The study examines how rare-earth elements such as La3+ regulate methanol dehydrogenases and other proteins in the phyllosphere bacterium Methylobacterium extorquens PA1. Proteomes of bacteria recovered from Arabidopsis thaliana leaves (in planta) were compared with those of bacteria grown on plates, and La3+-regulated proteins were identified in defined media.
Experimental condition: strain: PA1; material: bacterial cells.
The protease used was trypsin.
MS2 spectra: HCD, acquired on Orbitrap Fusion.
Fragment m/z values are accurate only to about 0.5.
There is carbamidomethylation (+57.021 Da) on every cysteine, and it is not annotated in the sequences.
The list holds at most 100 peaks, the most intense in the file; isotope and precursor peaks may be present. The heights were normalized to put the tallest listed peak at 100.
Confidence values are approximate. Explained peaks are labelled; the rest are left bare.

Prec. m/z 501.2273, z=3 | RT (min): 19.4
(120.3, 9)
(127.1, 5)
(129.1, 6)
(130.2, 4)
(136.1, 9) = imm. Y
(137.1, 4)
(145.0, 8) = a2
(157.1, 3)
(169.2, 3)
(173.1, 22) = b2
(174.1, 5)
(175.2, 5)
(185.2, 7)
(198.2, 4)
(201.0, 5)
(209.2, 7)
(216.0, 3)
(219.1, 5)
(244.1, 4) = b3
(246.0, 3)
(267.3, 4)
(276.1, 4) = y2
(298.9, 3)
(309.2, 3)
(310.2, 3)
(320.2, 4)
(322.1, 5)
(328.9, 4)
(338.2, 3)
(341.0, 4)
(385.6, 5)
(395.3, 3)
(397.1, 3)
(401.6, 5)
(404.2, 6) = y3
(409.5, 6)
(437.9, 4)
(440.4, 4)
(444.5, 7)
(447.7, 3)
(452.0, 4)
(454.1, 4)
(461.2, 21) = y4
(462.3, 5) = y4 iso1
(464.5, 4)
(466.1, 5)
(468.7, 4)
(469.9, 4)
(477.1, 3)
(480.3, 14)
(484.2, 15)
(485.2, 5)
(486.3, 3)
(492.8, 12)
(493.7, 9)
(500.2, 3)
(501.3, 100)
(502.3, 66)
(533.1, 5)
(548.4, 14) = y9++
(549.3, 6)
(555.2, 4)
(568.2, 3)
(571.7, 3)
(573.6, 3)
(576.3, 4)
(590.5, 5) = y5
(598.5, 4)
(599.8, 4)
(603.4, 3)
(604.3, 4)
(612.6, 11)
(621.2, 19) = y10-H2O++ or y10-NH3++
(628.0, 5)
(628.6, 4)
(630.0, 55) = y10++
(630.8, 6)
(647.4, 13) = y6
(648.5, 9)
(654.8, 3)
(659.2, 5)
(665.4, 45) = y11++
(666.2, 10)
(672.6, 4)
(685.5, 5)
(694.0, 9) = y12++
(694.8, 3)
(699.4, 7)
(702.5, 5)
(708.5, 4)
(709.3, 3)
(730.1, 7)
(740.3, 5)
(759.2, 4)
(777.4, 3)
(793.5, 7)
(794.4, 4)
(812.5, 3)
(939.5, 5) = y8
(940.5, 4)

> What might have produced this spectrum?
DGAYRYEGEGQTR, 99%

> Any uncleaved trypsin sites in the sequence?
The chain stayed uncut after R5, which makes 1.